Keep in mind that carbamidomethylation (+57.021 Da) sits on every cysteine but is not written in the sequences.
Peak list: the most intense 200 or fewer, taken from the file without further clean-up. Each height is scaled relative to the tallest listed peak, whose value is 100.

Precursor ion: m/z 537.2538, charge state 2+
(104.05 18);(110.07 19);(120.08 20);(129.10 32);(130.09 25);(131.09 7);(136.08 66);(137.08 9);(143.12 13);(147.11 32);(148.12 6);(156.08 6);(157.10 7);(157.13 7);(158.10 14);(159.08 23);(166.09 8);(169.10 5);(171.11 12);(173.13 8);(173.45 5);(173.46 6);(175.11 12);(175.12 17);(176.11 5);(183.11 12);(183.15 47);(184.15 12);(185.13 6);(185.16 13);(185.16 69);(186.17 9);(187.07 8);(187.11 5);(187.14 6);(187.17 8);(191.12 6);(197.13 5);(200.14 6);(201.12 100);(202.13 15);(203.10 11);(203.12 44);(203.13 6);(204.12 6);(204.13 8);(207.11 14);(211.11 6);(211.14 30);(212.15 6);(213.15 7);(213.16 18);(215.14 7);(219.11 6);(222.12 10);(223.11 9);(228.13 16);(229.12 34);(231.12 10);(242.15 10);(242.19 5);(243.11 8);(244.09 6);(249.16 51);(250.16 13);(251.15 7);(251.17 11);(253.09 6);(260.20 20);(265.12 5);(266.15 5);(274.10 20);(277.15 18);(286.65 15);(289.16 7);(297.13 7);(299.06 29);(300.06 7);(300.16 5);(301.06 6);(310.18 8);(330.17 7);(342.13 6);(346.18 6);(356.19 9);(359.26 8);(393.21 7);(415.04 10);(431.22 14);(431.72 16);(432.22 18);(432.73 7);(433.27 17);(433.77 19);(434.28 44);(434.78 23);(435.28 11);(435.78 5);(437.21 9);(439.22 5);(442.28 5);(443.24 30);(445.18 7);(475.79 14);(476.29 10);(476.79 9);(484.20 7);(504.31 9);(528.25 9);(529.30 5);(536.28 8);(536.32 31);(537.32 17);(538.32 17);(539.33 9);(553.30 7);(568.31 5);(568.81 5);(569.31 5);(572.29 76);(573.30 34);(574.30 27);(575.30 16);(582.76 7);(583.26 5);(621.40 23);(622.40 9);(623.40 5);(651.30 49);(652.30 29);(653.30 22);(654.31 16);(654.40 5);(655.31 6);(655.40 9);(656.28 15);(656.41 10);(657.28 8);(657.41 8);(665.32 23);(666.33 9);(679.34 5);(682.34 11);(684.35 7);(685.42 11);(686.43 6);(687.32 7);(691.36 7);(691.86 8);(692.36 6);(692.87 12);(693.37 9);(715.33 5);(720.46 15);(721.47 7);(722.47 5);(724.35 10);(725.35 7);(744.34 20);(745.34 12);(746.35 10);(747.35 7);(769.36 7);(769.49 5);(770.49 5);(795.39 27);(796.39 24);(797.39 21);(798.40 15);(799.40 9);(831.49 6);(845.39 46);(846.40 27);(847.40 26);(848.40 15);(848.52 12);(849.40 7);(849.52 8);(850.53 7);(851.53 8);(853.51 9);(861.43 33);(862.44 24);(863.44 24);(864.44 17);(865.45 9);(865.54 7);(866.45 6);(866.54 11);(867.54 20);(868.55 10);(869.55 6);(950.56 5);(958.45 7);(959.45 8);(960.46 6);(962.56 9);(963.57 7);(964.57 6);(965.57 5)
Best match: DLTGDPWGGR
Confidence: 0.99
Runners-up: -
Formula: C46H68N14O16
Monoisotopic mass: 1072.4938 Da
Explained intensity: 18%
Bond coverage: 6 of 9
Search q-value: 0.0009
Protein: Cytochrome bo(3) ubiquinol oxidase subunit 1 (cyoB, P0ABJ0)
Protein's organism: Escherichia coli
Ion assignments: y_1 at 175.12, y_3 at 289.16, y_5 at 572.29, y_5²⁺ at 286.65, y_6 at 687.32, y_7 at 744.34, y_8 at 845.39, b_2 at 229.12, b_3 at 330.17, b_2-H2O at 211.11, b_5-H2O at 484.20, a_2 at 201.12, precursor-H2O²⁺ at 528.25, a_2 13C at 202.13, y_5 13C at 573.30, y_7 13C at 745.34, y_7 13C2 at 746.35, y_7 13C3 at 747.35, y_8 13C at 846.40, y_8 13C2 at 847.40, y_8 13C3 at 848.40

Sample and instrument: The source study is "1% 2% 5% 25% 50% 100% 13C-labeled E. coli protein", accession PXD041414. The sample is from Escherichia coli. Sample conditions: material: cells; medium: M9 minimal medium with glucose; extract: TCA-acetone protein extract, FASP tryptic digest; treatment: 13C-glucose labelling; dose: 5% 13C atom abundance. The peptides come from proteins digested with trypsin. Fragment spectra were generated by HCD and measured on Orbitrap Fusion.